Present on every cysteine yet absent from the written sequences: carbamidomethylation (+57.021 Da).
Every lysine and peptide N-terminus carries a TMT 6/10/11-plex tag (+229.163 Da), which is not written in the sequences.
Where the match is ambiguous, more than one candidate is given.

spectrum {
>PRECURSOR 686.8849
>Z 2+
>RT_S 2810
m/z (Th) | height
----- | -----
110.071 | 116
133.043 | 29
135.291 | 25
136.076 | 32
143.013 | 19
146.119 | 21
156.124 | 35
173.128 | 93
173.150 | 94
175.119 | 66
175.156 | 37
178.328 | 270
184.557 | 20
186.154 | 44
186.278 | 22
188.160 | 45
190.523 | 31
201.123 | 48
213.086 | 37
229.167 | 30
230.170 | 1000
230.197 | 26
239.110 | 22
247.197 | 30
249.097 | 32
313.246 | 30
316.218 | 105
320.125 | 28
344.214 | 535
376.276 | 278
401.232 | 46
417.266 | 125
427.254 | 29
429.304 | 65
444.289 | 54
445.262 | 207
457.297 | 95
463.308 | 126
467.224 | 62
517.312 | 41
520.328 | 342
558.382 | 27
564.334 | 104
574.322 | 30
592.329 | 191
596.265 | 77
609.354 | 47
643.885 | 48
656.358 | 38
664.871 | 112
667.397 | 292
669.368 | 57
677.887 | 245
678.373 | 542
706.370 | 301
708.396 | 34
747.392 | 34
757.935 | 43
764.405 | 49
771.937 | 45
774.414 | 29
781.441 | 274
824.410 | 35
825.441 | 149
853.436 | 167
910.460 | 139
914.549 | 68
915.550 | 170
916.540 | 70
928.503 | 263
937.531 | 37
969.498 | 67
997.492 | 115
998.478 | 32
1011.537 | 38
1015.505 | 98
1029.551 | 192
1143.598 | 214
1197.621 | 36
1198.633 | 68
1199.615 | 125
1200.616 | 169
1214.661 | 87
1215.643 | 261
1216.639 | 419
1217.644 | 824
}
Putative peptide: NTFNFGSK
Assignment confidence: almost certain, 99%
Other candidates: none
Elemental formula: C57[13C]8H99N13[15N]2O17
Calculated mass: 1371.7552 Da
Matched intensity: 52%
Organism: Homo sapiens
Observed mass: 1371.755 Da
Peaks accounted for: 230.170 [intact tag], 316.218 [a1], 344.214 [b1], 376.276 [y1], 417.266 [a2], 427.254 [b2-H2O], 445.262 [b2], 463.308 [y2], 520.328 [y3], 564.334 [a3], 574.322 [b3-H2O], 592.329 [b3], 667.397 [y4], 678.373 [prec-NH3++], 706.370 [b4], 764.405 [y5-NH3], 781.441 [y5], 825.441 [a5], 853.436 [b5], 910.460 [b6], 928.503 [y6], 969.498 [a7], 997.492 [b7], 1011.537 [y7-H2O], 1029.551 [y7]

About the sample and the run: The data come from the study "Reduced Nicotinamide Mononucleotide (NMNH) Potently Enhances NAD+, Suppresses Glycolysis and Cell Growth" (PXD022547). Sample organism: Homo sapiens. Experimental condition: material: cultured cells. Digestion: trypsin. Instrument = Orbitrap Fusion Lumos; fragmentation = HCD.